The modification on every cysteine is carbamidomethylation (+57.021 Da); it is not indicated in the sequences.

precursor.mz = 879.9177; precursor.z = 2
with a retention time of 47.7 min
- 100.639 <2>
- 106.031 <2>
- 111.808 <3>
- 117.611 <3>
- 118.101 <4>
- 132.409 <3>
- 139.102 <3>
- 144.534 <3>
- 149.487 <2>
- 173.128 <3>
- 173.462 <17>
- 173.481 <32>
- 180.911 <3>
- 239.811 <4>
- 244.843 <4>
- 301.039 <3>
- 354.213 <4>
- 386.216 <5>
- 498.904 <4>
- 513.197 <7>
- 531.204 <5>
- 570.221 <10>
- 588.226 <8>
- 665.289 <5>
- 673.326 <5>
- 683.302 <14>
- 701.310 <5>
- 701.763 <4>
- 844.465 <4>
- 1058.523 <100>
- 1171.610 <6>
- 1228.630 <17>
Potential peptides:
* DGEGTAGLPFDVVDNPR - 90%
Modifications: none | Precursor error: -0.7 ppm | Matched intensity: 60% | Cleavages seen: 4 of 16 | Observed mass: 1757.821 Da
Peaks accounted for: 386.22: y3 +NPR | 1058.52: y9 | 1171.61: y10 +L | 1228.63: y11 +G | 531.20: b6 | 588.23: b7 +G | 701.31: b8 +L | 513.20: b6-H2O | 570.22: b7-H2O | 683.30: b8-H2O

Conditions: Sampled organism(s): Schizosaccharomyces japonicus. Sample conditions: material: vegetative cells; genotype: Pab2-TurboID fusion; treatment: bait: Pab2-TurboID proximity labeling; extract: streptavidin enrichment of biotinylated proteins. Peptides were produced with trypsin as the protease. Which instrument and fragmentation? Orbitrap Fusion and HCD.